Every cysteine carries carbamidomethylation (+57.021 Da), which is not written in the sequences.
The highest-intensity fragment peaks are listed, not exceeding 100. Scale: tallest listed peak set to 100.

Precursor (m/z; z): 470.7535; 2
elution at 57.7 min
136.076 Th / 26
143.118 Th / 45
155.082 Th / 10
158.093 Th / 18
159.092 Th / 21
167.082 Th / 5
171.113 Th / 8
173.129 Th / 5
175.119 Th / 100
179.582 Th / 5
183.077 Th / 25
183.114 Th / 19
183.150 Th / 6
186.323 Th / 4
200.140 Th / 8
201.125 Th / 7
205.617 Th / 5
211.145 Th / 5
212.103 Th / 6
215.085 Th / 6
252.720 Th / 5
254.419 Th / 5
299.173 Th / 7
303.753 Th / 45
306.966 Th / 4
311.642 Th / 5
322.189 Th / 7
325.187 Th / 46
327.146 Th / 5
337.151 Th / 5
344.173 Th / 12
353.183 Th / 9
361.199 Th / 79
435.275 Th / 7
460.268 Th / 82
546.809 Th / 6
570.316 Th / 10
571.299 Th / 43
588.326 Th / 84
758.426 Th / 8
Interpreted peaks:
- 143.118: int. GL-CO
- 155.082: a(2)
- 158.093: y(1)-NH3
- 159.092: imm(W)
- 171.113: int. GL
- 175.119: y(1)
- 183.077: b(2)
- 212.103: a(3)
- 299.173: int. GLQ
- 325.187: a(4)
- 344.173: y(2)-NH3
- 353.183: b(4)
- 361.199: y(2)
- 460.268: y(3)
- 570.316: y(4)-H2O
- 571.299: y(4)-NH3
- 588.326: y(4)
- 758.426: y(6)
Top hit: [Gln->pyro-Glu]-QAGLQVWR (0.99)
Molecular formula: C43H65N13O11
Calculated mass: 939.4927 Da
Precursor error: -0.2 ppm
Intensity explained: 76%
Protein: Scinderin (SCIN, A0A3Q2KS36)
Position in protein: 16-23
Order not shown by the fragments: Q1-A2, G3-L4

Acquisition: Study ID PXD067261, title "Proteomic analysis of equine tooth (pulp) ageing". Organism(s): Equus caballus. Sample details: material: dental pulp of cheek tooth; extract: guanidine hydrochloride extract. For digestion, trypsin was used. Instrument | Q Exactive HF.